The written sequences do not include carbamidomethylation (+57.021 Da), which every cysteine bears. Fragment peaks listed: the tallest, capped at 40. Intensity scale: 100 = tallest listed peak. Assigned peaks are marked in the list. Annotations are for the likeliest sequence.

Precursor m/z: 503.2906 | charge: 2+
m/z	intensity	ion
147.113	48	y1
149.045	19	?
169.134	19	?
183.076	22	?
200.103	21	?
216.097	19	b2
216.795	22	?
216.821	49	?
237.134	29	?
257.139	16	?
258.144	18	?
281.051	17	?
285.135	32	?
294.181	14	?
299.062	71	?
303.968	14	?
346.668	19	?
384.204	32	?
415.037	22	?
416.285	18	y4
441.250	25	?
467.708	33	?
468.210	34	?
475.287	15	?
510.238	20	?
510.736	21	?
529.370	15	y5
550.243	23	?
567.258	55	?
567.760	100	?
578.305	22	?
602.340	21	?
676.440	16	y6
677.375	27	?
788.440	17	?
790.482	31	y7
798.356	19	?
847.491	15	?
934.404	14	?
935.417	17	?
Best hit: TNNFIIGVK (90%)
PTMs: none
Formula: C46H76N12O13
Bonds covered: 5 of 8
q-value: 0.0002
Measured neutral mass: 1004.567 Da
Residues the ladder does not order: T1-N2, I6-V8

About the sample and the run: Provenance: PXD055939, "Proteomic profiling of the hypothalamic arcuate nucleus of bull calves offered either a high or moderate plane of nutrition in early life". Species of origin: Bos taurus. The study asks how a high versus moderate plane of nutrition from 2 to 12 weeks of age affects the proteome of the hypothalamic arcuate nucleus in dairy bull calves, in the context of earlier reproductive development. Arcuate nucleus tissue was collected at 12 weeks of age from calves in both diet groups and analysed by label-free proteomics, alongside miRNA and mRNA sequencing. Conditions of this sample: material: hypothalamic arcuate nucleus. Peptides were generated by digestion with trypsin. Setup: Q Exactive HF, HCD.